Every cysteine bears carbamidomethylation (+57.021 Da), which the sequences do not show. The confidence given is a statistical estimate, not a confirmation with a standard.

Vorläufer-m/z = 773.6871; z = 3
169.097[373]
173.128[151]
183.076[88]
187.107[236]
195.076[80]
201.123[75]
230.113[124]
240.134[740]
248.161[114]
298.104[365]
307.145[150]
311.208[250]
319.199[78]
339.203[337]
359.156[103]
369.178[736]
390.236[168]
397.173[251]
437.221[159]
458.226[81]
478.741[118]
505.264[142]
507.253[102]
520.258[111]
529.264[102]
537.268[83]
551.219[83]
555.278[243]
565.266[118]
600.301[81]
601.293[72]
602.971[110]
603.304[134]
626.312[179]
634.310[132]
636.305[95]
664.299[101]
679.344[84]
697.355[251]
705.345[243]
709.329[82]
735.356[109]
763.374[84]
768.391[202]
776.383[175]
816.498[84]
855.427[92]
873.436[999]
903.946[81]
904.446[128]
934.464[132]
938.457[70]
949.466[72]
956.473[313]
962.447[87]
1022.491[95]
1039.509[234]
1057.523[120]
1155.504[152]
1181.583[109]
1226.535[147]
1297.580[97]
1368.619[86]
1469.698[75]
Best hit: (pyro)-QADVPAAVTDAAATT(ph)PAAEDAATK (prob. 98%)
Calculated monoisotopic mass: 2318.0315 Da
Bond coverage: 17 of 23
Protein match: Neuromodulin (Gap43, P06837)
Protein positions: 158-181
Protein's organism: Mus musculus
Measured neutral mass: 2318.039 Da
Residues the ladder does not order: Q1-A2, P5-A6, V8-D10, T14-T15, T23-K24
Peak assignments: 248.161 [y2], 319.199 [y3], 390.236 [y4], 505.264 [y5], 634.310 [y6], 705.345 [y7], 776.383 [y8], 873.436 [y9], 437.221 [y9(2+)], 1155.504 [y11], 1226.535 [y12], 1297.580 [y13], 1368.619 [y14], 183.076 [b2], 298.104 [b3], 397.173 [b4], 565.266 [b6], 636.305 [b7], 1022.491 [b11], 187.107 [y4-NH3(2+)], 855.427 [y9-H2O], 956.473 [y10-H3PO4], 478.741 [y10-H3PO4(2+)], 1057.523 [y11-H3PO4], 529.264 [y11-H3PO4(2+)], 600.301 [y13-H3PO4(2+)], 369.178 [a4], 537.268 [a6], 169.097 [int. PA], 173.128 [int. VT-CO], 201.123 [int. VT], 240.134 [int. PAA], 339.203 [int. VPAA], 359.156 [int. TDAA], 555.278 [int. PAAVTD]

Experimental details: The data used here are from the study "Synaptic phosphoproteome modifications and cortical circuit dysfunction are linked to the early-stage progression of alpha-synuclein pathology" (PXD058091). Derived from Mus musculus. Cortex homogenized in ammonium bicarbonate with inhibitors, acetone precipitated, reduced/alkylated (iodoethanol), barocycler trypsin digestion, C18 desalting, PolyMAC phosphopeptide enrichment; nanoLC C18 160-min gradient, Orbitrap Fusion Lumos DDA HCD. Conditions of this sample: strain: C57; material: sensorimotor cortex homogenate; treatment: monomeric alpha-synuclein (control); time: 3 months post-injection; extract: phosphopeptide enrichment (PolyMAC). Digestion: trypsin. Acquisition details: instrument Orbitrap Fusion Lumos, fragmentation HCD.